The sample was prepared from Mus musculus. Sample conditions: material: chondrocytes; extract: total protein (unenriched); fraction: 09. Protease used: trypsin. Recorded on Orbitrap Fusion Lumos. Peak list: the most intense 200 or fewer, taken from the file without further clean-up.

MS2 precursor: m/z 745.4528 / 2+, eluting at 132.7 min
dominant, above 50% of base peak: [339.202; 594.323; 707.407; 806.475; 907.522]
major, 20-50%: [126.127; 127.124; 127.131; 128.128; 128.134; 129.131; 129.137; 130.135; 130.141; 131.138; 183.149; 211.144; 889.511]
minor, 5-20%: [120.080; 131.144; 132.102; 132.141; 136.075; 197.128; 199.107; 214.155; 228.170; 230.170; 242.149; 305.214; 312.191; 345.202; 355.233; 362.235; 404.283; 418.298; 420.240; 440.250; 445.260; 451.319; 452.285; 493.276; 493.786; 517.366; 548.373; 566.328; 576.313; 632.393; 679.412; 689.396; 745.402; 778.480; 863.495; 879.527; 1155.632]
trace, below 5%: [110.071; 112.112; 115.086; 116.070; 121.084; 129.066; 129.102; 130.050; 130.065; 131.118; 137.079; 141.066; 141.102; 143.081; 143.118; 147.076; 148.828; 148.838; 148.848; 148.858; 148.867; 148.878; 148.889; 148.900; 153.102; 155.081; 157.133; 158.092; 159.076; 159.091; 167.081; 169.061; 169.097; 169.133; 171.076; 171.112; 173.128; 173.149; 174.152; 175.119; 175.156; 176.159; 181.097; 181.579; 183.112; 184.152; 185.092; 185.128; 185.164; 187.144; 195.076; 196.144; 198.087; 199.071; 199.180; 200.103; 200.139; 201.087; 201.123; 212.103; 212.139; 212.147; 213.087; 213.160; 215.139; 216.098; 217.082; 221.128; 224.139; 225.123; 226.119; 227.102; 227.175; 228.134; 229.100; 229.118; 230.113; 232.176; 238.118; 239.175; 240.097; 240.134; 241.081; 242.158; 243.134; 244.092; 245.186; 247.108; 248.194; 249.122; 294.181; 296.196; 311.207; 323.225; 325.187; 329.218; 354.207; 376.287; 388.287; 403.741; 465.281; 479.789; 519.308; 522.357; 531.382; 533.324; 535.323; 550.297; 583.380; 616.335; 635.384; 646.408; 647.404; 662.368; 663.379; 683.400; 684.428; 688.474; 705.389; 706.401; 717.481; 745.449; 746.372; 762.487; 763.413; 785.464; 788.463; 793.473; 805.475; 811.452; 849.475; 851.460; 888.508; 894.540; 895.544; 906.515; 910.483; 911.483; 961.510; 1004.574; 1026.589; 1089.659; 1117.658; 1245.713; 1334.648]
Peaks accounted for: 126.13 [reporter ion], 127.12 [reporter ion], 127.13 [reporter ion], 128.13 [reporter ion], 128.13 [reporter ion], 129.13 [reporter ion], 129.14 [reporter ion], 130.14 [reporter ion], 130.14 [reporter ion], 131.14 [reporter ion], 131.14 [reporter ion], 132.14 [reporter ion], 171.11 [TP-CO internal], 173.13 [VT-CO internal], 181.10 [TP-H2O internal], 183.11 [VT-H2O internal], 183.15 [PL-CO internal], 184.15 [PL-CO internal iso1], 185.16 [LV-CO internal], 187.14 [TL-CO internal], 197.13 [TL-H2O internal], 199.11 [TP internal], 201.12 [VT internal], 211.14 [PL internal], 212.15 [PL internal iso1], 213.16 [LV internal], 214.16 [LQ-CO internal], 215.14 [TL internal], 227.18 [y2-H2O+], 242.15 [LQ internal], 245.19 [y2+], 294.18 [TPL-H2O internal], 305.21 [cleaved tag], 312.19 [TPL internal], 339.20 [PLQ internal], 355.23 [y3-H2O+], 362.24 [b1+], 440.25 [TPLQ internal], 452.29 [PLQL internal], 465.28 [a2+], 493.28 [b2+], 566.33 [a3+], 576.31 [b3-H2O+], 583.38 [y5+], 594.32 [b3+], 679.41 [a4+], 684.43 [y6+], 689.40 [b4-H2O+], 707.41 [b4+], 745.45 [prec++], 778.48 [a5+], 788.46 [b5-H2O+], 806.48 [b5+], 879.53 [a6+], 889.51 [b6-H2O+], 907.52 [b6+], 1004.57 [b7+], 1089.66 [a8+], 1117.66 [b8+], 1245.71 [b9+]
Proposed sequence: (tmtpro)-GMTLVTPLQLL [99%]
Mods: a TMTpro tag on the N-terminus
Calculated monoisotopic mass: 1488.8910 Da
Backbone bonds with an ion: 9 of 10
Order not shown by the fragments: none